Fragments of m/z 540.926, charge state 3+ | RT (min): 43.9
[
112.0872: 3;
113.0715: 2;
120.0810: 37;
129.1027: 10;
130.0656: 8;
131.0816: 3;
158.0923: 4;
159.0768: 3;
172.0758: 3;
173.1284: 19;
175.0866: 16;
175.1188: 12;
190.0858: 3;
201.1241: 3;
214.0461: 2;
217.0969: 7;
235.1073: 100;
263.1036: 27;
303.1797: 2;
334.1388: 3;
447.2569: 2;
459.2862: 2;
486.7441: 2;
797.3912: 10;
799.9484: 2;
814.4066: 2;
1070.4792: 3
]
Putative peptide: DFASIDSAPEERQR 0.99
Modifications: none | Chemical formula: C67H105N21O26 | Calculated mass: 1619.7540 Da | Intensity explained: 81% | Measured neutral mass: 1619.756 Da
Peaks accounted for: 235.1073 a2, 120.0810 imm(F), 263.1036 b2, 173.1284 int. SI-CO, 175.1188 y1, 797.3912 y6-NH3, 158.0923 y1-NH3, 1070.4792 y9-NH3, 201.1241 int. SI, 131.0816 int. AS-CO, 159.0768 int. AS, 334.1388 b3, 112.0872 imm(R-NH3), 486.7441 y8++, 814.4066 y6, 459.2862 y3, 303.1797 y2

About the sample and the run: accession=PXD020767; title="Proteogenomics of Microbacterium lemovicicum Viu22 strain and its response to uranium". In terms of species, the sample is from Microbacterium sp. LEw-1055. Conditions of this sample: strain: Viu22. The digesting enzyme was trypsin. The instrument was Q Exactive HF.